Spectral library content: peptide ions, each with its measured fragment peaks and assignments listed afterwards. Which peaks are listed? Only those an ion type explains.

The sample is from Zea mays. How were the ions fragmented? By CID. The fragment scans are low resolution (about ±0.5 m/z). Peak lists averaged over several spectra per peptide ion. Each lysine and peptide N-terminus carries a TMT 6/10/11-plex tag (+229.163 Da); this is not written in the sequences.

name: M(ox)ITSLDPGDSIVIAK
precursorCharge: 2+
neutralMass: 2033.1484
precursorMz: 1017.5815
376.38 [7] [y1]
447.36 [9] [y2]
560.45 [6] [y3]
791.49 [5] [b5]
842.45 [66] [y6-NH3]
843.54 [20] [y6-NH3 isotope]
859.74 [20] [y6]
860.61 [6] [y6 isotope]
906.45 [67] [b6]
907.46 [14] [b6 isotope]
1110.91 [5] [y9-H2O]
1111.75 [9] [y9-NH3]
1112.68 [3] [y9-NH3 isotope]
1128.63 [100] [y9]
1129.67 [33] [y9 isotope]
1175.51 [9] [b9]
1243.64 [6] [y10]
1658.88 [4] [b14]
Estimated probability: 99%

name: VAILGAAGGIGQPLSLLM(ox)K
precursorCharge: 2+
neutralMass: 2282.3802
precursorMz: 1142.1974
626.45 [45] [b4]
683.50 [49] [b5]
754.48 [72] [b6]
836.58 [18] [y5]
1052.65 [86] [b10]
1053.67 [23] [b10 isotope]
1174.65 [8] [y8]
1231.68 [77] [y9]
1232.80 [30] [y9 isotope]
1237.71 [100] [b12]
1238.69 [33] [b12 isotope]
1401.78 [24] [y11]
1458.81 [48] [y12]
1529.89 [31] [y13]
1600.85 [8] [y14]
1657.94 [22] [y15]
1770.95 [13] [y16]
Estimated probability: 99%